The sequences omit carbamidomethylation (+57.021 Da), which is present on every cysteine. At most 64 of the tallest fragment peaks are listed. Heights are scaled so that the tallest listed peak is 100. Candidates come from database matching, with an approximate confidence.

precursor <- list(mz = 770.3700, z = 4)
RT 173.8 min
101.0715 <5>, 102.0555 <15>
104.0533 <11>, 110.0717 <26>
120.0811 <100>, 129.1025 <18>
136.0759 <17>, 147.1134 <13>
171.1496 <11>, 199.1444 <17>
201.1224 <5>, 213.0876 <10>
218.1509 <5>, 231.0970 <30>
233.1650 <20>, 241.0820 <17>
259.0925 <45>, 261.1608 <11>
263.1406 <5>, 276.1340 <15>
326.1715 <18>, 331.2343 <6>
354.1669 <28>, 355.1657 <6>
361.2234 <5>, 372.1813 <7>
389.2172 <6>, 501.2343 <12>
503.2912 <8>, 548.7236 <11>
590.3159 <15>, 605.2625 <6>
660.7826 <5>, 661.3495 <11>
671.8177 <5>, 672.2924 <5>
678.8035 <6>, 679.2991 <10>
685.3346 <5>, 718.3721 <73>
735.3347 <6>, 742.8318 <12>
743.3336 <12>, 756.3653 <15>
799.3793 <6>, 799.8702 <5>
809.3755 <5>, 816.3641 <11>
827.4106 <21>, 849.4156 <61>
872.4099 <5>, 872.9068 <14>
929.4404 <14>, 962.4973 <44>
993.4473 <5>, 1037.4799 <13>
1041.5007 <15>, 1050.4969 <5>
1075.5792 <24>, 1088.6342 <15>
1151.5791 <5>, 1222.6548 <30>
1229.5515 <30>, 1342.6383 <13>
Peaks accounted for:
- y1, 147.1134
- y2, 218.1509
- y3, 331.2343
- y5, 503.2912
- y6, 590.3159
- y7, 661.3495
- y8, 718.3721
- y9, 849.4156
- y10, 962.4973
- y11, 1075.5792
- y12, 1222.6548
- b2, 259.0925
- b3, 372.1813
- y1-H2O, 129.1025
- y2-NH3, 201.1224
- b2-H2O, 241.0820
- b3-H2O, 354.1669
- b4-H2O, 501.2343
- b17-H2O²⁺, 993.4473
- a1, 102.0555
- a2, 231.0970
- int LF-CO, 233.1650
- int LF, 261.1608
- immonium Q, 101.0715
- immonium M, 104.0533
- immonium H, 110.0717
- immonium F, 120.0811
Interpretation: EELFQ[Deamidated]GDAFHQSDTHIFIIMGASGDLAK
Conf.: 0.35
Other contenders: EELFQGDAFHQ[Deamidated]SDTHIFIIMGASGDLAK (prob. 0.35); EELFQGDAFHQSDTHIFIIMGASGDLAK via the M+1 peak (prob. 0.20)
Taxon: Homo sapiens
Observed mass: 3077.451 Da

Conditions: The sample material stems from Homo sapiens. Sample details: strain: MCF7; material: cell line. Enzymatic digestion was performed using trypsin. Spectra were acquired by HCD fragmentation.